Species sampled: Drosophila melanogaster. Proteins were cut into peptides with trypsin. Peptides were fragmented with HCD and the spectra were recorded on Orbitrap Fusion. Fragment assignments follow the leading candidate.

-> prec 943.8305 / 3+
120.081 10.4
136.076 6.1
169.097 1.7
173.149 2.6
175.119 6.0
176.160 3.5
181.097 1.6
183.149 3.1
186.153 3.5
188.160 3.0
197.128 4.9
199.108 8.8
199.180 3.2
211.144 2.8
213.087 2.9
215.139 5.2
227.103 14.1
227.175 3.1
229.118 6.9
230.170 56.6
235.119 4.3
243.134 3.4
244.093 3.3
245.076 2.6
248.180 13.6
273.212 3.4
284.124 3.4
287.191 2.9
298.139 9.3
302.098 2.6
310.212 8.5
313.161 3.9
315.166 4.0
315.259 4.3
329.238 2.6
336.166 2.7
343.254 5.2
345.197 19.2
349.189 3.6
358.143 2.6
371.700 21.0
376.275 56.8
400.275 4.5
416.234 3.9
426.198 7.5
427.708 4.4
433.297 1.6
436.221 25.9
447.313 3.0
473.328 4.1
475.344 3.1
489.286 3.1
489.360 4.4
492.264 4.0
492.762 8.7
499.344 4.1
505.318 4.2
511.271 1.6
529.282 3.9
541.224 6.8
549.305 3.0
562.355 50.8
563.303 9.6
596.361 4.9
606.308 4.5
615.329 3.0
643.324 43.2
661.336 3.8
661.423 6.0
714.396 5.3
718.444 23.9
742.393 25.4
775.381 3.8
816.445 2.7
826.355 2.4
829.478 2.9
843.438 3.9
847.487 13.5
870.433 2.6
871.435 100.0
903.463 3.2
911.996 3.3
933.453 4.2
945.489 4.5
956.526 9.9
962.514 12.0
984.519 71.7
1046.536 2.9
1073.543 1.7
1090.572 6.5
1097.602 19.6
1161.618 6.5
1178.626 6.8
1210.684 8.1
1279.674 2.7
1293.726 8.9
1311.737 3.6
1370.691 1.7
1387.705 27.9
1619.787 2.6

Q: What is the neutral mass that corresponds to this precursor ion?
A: 2828.470 Da, from (m/z − 1.00728) × 3.

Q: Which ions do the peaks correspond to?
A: LT-H2O internal at 197.128, PE-CO internal at 199.108, LI-CO internal at 199.180, LT internal at 215.139, PE internal at 227.103, LI internal at 227.175, VE internal at 229.118, intact tag at 230.170, EL internal at 243.134, QD internal at 244.093, DE internal at 245.076, PEA internal at 298.139, DEG internal at 302.098, b1 at 345.197, MPE internal at 358.143, y1 at 376.275, PEAQ internal at 426.198, b3-H2O at 511.271, b3 at 529.282, PEAQD internal at 541.224, y2 at 562.355, a4 at 615.329, b4 at 643.324, y3 at 661.423, a5 at 714.396, y4 at 718.444, b5 at 742.393, y5-H2O at 829.478, a6 at 843.438, y5 at 847.487, b6 at 871.435, y6-NH3 at 945.489, a7 at 956.526, y6 at 962.514, b7 at 984.519, y7-NH3 at 1073.543, y7 at 1090.572, b8 at 1097.602, y8 at 1161.618, b9 at 1210.684, b10-H2O at 1293.726, b10 at 1311.737, y10 at 1387.705, y12 at 1619.787

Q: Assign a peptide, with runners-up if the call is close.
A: [TMT6plex]-DPSNVELILTMPEAQDEGVWK[TMT6plex]
How sure: 0.99
Also possible: none